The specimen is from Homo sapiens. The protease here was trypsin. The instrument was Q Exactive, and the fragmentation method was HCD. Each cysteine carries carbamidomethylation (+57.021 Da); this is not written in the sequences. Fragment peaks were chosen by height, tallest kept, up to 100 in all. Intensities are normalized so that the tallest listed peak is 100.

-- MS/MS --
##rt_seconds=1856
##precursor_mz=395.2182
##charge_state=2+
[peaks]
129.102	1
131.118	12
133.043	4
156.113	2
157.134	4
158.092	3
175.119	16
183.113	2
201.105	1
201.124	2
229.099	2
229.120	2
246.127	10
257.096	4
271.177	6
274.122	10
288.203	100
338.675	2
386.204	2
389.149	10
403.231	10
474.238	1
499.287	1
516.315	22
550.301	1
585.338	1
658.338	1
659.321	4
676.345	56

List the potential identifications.
MAALDLR - very high

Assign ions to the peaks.
175.12 y(1)
288.20 y(2)
403.23 y(3)
516.32 y(4)
274.12 b(3)
158.09 y(1)-NH3
271.18 y(2)-NH3
386.20 y(3)-NH3
499.29 y(4)-NH3
246.13 a(3)
201.12 int. LD-CO
229.12 int. LD

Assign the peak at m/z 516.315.
Peak m/z 516.315 -> y(4): the last 4 residues (LDLR), charge 1+.

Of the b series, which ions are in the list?
b3.

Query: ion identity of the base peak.
The annotation at m/z 288.203 is y(2), which stands for the last 2 residues (LR), charge 1+.

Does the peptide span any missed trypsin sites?
Zero missed sites.